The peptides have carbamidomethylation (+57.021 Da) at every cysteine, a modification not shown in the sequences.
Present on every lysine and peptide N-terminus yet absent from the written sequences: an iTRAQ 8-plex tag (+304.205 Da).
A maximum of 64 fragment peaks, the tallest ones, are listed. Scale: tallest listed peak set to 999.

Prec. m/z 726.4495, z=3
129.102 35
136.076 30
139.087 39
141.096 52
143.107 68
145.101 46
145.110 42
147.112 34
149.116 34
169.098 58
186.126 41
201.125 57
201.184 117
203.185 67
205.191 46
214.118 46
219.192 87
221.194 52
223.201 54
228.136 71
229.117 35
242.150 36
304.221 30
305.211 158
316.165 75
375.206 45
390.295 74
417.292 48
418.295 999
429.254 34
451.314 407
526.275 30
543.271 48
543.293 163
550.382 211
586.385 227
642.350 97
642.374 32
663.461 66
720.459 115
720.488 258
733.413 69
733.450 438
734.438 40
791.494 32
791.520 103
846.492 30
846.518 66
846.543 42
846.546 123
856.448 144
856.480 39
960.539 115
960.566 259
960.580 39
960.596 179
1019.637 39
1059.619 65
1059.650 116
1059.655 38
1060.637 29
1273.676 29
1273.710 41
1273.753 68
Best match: IPAFLNVVDIAGLVK
Confidence: firm, 99%
Other contenders: nothing close
Mods: only the fixed ones
Chemical formula: C89[13C]14H173N23[15N]2O25
Mass error: -8.2 ppm
Explained intensity: 60%
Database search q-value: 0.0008
Protein match: Obg-like ATPase 1 (OLA1, A0ABI7WIV4)
Location: 138-152
Measured neutral mass: 2176.327 Da
Stretches of unproven order: P2-A3
Peak annotations:
451.314 y1+
550.382 y2+
663.461 y3+
720.488 y4+
791.520 y5+
1019.637 y7+
418.295 b1+
586.385 b3+
733.450 b4+
846.543 b5+
960.580 b6+
1059.650 b7+
1273.753 b9+
390.295 a1+
720.459 precursor-H2O+++
169.098 int. PA
214.118 int. NV
228.136 int. LN
229.117 int. DI
242.150 int. IAG
316.165 int. PAF
543.293 int. PAFLN
305.211 cleaved tag

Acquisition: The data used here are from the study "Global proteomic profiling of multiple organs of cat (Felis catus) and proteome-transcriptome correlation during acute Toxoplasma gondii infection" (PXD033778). Species sampled: Felis catus. Sample details: time: 7 days post-infection. The peptides come from proteins digested with trypsin. Acquired on TripleTOF 5600.